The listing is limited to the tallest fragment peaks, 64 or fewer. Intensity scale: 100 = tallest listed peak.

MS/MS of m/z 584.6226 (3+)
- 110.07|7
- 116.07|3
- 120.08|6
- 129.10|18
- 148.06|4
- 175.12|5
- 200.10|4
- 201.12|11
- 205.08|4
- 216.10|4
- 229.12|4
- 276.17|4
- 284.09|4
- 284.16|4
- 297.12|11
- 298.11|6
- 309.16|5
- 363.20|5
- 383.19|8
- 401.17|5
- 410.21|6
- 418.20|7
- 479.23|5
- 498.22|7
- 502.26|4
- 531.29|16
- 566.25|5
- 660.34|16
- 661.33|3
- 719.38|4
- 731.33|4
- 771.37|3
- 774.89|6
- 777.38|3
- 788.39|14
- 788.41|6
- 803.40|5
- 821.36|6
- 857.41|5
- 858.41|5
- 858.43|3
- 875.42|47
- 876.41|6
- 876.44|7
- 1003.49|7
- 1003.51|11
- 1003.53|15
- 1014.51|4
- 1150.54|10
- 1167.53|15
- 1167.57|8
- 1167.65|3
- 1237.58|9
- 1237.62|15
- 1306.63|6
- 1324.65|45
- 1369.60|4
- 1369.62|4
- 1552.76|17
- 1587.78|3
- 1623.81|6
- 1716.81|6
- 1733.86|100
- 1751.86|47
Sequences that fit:
1) QADLSSFKSQELNER	very high, 99%
Modified residues: none
Molecular formula: C73H118N22O28
Bonds covered: 12 of 14
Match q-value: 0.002
Explained peaks: 175.12 [y(1)] | 200.10 [b(2)] | 201.12 [internal LS] | 216.10 [internal SQ] | 229.12 [internal DL] | 276.17 [internal FK] | 297.12 [b(3)-H2O] | 298.11 [b(3)-NH3] | 363.20 [internal SFK] | 401.17 [y(3)-NH3] | 410.21 [b(4)-H2O] | 418.20 [y(3)] | 498.22 [b(5)-NH3] | 502.26 [y(8)²⁺] | 531.29 [y(4)] | 660.34 [y(5)] | 661.33 [y(5) 13C] | 719.38 [y(12)²⁺] | 731.33 [b(7)-H2O] | 771.37 [y(6)-NH3] | 788.39 [y(6)] | 803.40 [y(14)-H2O²⁺] | 857.41 [y(7)-H2O] | 858.41 [y(7)-NH3] | 858.43 [y(7)-H2O 13C] | 875.42 [y(7)] | 876.44 [precursor²⁺] | 1003.51 [y(8)] | 1237.62 [y(10)] | 1306.63 [y(11)-H2O] | 1324.65 [y(11)] | 1552.76 [y(13)] | 1623.81 [y(14)] | 1751.86 [precursor]

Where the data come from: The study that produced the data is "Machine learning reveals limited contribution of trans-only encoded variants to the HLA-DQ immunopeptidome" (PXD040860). The sample derives from Homo sapiens. HLA-DQ affinity purification with SPVL3 antibody from cell pellets, acid elution, offline C18 RP-HPLC fractionation at pH 2 (2-min fractions), with iRT peptides added; nanoLC C18 gradient, TripleTOF 5600, positive mode IDA with CID. Experimental condition: run type: fraction series; strain: IHW09072; material: HLA-homozygous B lymphoblastoid cells; medium: RPMI with 15% fetal bovine serum and sodium pyruvate; extract: HLA-DQ-bound peptides (SPVL3 antibody affinity eluate); fraction: RP-HPLC fraction 19. Take into account that no protease digestion was applied to these peptides. Spectrometer: TripleTOF 5600.